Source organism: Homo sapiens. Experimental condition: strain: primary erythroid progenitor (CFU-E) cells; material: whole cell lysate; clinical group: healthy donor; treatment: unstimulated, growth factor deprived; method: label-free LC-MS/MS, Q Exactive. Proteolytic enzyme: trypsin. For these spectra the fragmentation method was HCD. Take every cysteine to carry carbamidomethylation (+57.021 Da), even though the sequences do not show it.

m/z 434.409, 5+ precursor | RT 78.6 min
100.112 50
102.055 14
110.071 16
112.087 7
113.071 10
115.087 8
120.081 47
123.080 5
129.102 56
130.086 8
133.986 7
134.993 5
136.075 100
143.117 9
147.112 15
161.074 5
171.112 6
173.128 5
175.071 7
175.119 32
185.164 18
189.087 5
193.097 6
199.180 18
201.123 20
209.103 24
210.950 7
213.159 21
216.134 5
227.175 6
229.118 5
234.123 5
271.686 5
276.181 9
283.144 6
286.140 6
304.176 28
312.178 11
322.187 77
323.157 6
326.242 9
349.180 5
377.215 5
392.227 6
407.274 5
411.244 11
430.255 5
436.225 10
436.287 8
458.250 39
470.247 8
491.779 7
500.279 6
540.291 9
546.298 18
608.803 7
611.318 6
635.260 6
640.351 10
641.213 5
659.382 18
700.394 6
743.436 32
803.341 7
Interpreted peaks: 102.055: immonium E | 110.071: immonium H | 112.087: immonium R-NH3 | 120.081: immonium F | 136.075: immonium Y | 175.119: y1 | 276.181: a2 | 304.176: b2 | 312.178: y2 | 411.244: y3 | 430.255: a4 | 458.250: b4 | 540.291: y4 | 608.803: y10++ | 611.318: y5
Peptide call: RFPGYDSESKEFNAEVHR
ID confidence: good
Calculated mass: 2167.0083 Da; Explained intensity: 36%; Cleavages seen: 8 of 17; Organism: Homo sapiens